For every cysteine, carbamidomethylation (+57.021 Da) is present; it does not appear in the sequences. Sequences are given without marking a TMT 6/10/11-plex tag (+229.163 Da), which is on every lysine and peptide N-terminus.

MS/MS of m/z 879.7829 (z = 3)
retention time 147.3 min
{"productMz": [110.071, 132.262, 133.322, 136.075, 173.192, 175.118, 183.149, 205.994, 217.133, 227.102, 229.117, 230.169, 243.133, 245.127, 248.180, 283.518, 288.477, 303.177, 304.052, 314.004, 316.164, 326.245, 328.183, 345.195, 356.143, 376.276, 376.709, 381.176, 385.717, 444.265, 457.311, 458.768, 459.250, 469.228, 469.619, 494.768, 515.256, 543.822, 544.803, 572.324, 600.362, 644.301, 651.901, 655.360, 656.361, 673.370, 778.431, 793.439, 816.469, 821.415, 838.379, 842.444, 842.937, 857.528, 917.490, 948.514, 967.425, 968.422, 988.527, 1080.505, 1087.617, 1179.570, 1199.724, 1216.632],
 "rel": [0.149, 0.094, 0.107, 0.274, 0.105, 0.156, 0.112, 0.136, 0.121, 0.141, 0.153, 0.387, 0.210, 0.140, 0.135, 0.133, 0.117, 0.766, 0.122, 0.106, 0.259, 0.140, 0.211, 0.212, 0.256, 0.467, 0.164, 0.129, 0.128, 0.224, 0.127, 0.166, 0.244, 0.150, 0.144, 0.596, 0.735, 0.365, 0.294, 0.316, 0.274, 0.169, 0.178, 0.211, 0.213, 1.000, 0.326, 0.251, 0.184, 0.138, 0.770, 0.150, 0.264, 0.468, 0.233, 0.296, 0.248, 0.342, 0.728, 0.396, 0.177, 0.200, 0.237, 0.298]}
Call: DVQTPFAVELEVLEGHEPDAGR (near certain, 99%)
PTMs: only the fixed ones | Formula: C113[13C]4H182N29[15N]O39 | Matched intensity: 49% | Protein match: Acyl-CoA thioesterase 2 (LOC101092274, A0ABI8A1C5) | Residues: 135-156 | Protein's organism: Felis catus | Order not shown by the fragments: P5-F6, V8-E9, L10-E11, G15-H16, P18-D19, A20-G21
Peak identities: 673.37 b4+, 838.38 y8+, 303.18 y3+, 515.26 y5+, 988.53 b7+, 1080.51 y10+, 230.17 whole tag, 572.32 b3+, 1216.63 b9+, 316.16 internal-PFA, 967.43 y9+, 917.49 b6+, 444.27 b2+, 345.20 b1+, 655.36 b4-H2O+, 243.13 internal-EL, 1179.57 y11+, 644.30 y6+, 175.12 y1+, 229.12 internal-VE, 110.07 immonium H, 227.10 internal-EP, 245.13 internal-PF, 217.13 internal-PF-CO

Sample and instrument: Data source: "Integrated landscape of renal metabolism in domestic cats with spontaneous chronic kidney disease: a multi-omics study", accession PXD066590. The sample derives from Felis catus. Recorded for this sample: material: kidney cortex. For digestion, trypsin was used. The mass spectrometer was Orbitrap Fusion Lumos.